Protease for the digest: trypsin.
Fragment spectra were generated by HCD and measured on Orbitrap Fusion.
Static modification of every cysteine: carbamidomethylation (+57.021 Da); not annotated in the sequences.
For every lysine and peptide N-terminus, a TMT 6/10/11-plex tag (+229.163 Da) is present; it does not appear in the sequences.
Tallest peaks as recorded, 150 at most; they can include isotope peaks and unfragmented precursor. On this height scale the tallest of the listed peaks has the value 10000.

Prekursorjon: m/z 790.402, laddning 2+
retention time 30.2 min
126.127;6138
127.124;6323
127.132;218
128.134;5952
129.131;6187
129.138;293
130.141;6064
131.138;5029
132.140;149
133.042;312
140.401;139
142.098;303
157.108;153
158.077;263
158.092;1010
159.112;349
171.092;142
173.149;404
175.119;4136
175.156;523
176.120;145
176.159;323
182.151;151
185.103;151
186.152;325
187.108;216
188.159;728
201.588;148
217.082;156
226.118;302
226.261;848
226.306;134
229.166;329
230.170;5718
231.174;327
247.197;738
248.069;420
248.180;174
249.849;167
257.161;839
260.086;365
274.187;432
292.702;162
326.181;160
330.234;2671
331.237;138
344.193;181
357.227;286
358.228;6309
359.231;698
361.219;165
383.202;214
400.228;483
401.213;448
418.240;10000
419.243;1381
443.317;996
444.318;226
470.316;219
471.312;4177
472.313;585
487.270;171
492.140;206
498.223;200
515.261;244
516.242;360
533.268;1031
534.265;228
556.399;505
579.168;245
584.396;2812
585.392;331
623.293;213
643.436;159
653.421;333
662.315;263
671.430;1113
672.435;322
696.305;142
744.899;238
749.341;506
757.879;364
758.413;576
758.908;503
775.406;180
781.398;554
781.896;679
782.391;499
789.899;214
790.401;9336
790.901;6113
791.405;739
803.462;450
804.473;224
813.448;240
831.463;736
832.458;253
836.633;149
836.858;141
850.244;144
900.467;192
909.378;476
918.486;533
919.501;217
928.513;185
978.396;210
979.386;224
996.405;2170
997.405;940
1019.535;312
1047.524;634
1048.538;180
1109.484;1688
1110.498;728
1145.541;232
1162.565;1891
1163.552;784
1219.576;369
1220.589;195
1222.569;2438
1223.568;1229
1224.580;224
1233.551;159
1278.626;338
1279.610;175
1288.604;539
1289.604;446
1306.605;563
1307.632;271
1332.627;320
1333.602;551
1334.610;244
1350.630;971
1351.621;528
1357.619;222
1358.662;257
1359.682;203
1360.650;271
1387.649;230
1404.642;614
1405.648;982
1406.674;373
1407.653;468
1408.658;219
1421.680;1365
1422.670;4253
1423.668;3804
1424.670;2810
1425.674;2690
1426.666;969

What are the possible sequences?
QLISCSEDGSVR (high, 99%)

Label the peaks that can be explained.
reporter: 126.13
reporter: 127.12
reporter: 127.13
reporter: 128.13
reporter: 129.13
reporter: 129.14
reporter: 130.14
reporter: 131.14
reporter isotope: 132.14
C(cam) immonium: 133.04
y1-H2O: 157.11
y1-NH3: 158.09
int(SV-CO): 159.11
y1: 175.12
y1 isotope: 176.12
int(SV): 187.11
int(SE): 217.08
intact tag: 230.17
intact tag isotope: 231.17
int(SC): 248.07
y2-NH3: 257.16
int(DGS): 260.09
y2: 274.19
a1: 330.23
a1 isotope: 331.24
y3-NH3: 344.19
b1: 358.23
b1 isotope: 359.23
y3: 361.22
y4-H2O: 400.23
y4-NH3: 401.21
y4: 418.24
y4 isotope: 419.24
a2: 443.32
a2 isotope: 444.32
b2: 471.31
b2 isotope: 472.31
int(CSED): 492.14
y5-H2O: 515.26
y5-NH3: 516.24
y5: 533.27
a3: 556.40
b3: 584.40
a4: 643.44
b4-H2O: 653.42
y6: 662.32
b4: 671.43
b4 isotope: 672.44
y7: 749.34
precursor-H2O++: 781.40
precursor-H2O++ isotope: 781.90
precursor-H2O++ 2nd isotope: 782.39
precursor++: 790.40
precursor++ isotope: 790.90
precursor++ 2nd isotope: 791.41
a5: 803.46
b5-H2O: 813.45
b5: 831.46
y8: 909.38
b6: 918.49
y9-H2O: 978.40
y9-NH3: 979.39
y9: 996.41
y9 isotope: 997.41
a7: 1019.54
b7: 1047.52
y10: 1109.48
b8-NH3: 1145.54
b8: 1162.57
b9: 1219.58
b9 isotope: 1220.59
y11: 1222.57
y11 isotope: 1223.57
y11 2nd isotope: 1224.58
b10-H2O: 1288.60
b10-H2O isotope: 1289.60
b10: 1306.61

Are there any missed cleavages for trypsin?
There are none.

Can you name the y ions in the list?
y1, y2, y3, y4, y5, y6, y7, y8, y9, y10 and y11.

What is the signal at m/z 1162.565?
Peak m/z 1162.565 -> b8: the first 8 residues (QLISCSED), charge 1+.